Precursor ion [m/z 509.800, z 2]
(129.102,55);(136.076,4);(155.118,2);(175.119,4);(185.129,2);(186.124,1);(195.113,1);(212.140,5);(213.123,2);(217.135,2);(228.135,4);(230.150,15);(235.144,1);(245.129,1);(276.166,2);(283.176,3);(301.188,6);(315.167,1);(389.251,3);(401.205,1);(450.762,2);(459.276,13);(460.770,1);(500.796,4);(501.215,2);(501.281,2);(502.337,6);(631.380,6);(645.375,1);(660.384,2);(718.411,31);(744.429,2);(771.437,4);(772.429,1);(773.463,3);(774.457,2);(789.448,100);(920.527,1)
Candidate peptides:
* TKASELLTR, probability 0.99
Mods: none
Chemical formula: C43H79N13O15
Share of listed intensity explained: 70%
Bond coverage: 8 of 8
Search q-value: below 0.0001
Species: Methanococcus maripaludis
Neutral mass: 1017.585 Da
Interpreted peaks: y1 (175.119); y2 (276.166); y3 (389.251); y4 (502.337); y5 (631.380); y6 (718.411); y7 (789.448); y8^2+ (459.276); b2 (230.150); b3 (301.188); y7-H2O (771.437); y7-NH3 (772.429); y8-NH3^2+ (450.762); b2-H2O (212.140); b2-NH3 (213.123); b3-H2O (283.176); precursor-H2O^2+ (500.796); precursor-NH3^2+ (501.281); ASEL internal (401.205)

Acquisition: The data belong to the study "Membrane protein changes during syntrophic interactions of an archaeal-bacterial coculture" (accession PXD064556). Species in the dataset: Nitratidesulfovibrio vulgaris str. Hildenborough and Methanococcus maripaludis S2. Sample details: treatment: monoculture; material: whole cells; medium: CCMA medium, anaerobic, 37 °C; time: stationary phase. enzyme=trypsin. MS/MS on Orbitrap Exploris 480, fragmentation by HCD.